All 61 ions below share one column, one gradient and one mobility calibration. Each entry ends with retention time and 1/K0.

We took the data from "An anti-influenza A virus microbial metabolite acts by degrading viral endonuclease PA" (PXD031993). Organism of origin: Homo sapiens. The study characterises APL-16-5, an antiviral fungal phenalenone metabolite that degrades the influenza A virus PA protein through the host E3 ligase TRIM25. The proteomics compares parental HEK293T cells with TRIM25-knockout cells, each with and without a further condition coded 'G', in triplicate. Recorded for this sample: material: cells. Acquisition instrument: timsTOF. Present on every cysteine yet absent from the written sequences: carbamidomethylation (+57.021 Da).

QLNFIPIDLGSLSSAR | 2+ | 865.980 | 83.3 min | 1.104
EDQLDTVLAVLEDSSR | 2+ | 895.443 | 86.8 min | 1.122
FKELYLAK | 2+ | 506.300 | 29.1 min | 0.875
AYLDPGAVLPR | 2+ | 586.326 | 67.6 min | 0.937
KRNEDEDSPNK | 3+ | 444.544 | 2.0 min | 0.768
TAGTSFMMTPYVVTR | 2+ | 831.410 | 63.2 min | 1.070
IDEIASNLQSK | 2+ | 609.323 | 26.5 min | 0.929
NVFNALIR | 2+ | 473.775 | 55.4 min | 0.833
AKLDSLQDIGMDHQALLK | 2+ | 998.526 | 49.8 min | 1.239
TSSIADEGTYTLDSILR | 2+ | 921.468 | 74.7 min | 1.131
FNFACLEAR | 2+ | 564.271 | 53.6 min | 0.911
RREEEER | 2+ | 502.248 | 1.4 min | 0.815
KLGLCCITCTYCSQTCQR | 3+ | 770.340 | 39.6 min | 0.927
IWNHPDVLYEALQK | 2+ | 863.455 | 57.8 min | 1.109
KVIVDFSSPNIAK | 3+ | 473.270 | 41.2 min | 0.785
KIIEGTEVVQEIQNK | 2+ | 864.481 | 38.9 min | 1.102
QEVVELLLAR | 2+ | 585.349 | 66.9 min | 0.914
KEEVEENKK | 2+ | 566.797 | 2.0 min | 0.869
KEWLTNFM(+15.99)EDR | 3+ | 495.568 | 39.7 min | 0.805
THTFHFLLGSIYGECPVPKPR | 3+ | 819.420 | 56.5 min | 1.070
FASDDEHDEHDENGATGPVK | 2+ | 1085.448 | 10.9 min | 1.164
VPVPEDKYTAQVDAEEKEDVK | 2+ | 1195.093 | 30.6 min | 1.264
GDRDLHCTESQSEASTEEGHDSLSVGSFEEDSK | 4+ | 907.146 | 31.1 min | 1.094
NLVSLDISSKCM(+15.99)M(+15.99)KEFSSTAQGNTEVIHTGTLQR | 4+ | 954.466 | 61.8 min | 1.137
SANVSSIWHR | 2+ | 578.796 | 28.2 min | 0.912
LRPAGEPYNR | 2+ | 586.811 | 9.6 min | 0.928
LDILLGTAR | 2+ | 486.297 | 53.1 min | 0.840
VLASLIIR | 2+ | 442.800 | 53.3 min | 0.820
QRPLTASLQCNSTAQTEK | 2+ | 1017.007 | 19.1 min | 1.182
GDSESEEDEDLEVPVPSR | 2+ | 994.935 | 42.3 min | 1.121
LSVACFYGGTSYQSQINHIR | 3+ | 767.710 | 54.5 min | 1.027
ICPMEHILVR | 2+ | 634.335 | 41.7 min | 0.965
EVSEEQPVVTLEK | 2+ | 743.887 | 35.4 min | 1.012
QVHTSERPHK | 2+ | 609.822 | 2.5 min | 0.912
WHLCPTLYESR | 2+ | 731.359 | 45.7 min | 1.014
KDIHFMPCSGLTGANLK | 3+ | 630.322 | 41.2 min | 0.862
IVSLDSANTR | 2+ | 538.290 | 22.1 min | 0.872
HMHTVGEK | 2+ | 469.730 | 4.5 min | 0.828
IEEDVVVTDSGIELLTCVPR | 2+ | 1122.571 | 80.5 min | 1.290
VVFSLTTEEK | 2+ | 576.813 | 43.5 min | 0.924
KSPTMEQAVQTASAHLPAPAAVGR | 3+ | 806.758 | 49.4 min | 1.024
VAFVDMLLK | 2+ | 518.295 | 77.1 min | 0.860
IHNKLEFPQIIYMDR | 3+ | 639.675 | 59.0 min | 0.860
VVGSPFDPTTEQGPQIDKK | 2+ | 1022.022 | 38.2 min | 1.182
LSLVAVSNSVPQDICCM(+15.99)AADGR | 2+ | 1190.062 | 62.0 min | 1.278
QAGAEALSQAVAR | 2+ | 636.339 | 27.9 min | 0.950
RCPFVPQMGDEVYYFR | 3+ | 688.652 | 63.2 min | 0.893
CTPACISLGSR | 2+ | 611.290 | 29.4 min | 0.913
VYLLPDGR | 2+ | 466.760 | 40.9 min | 0.815
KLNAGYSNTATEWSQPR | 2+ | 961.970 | 28.5 min | 1.150
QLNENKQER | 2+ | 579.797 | 6.3 min | 0.892
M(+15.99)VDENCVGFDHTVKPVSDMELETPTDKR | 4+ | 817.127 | 43.2 min | 1.047
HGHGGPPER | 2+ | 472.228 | 2.4 min | 0.797
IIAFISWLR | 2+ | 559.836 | 84.9 min | 0.890
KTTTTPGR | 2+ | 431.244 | 3.7 min | 0.792
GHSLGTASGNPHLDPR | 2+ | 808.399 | 13.0 min | 1.102
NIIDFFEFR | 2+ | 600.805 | 84.6 min | 0.909
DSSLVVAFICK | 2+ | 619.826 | 69.3 min | 0.978
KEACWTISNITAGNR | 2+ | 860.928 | 40.7 min | 1.069
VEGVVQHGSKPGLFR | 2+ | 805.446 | 21.8 min | 1.101
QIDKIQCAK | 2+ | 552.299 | 8.4 min | 0.919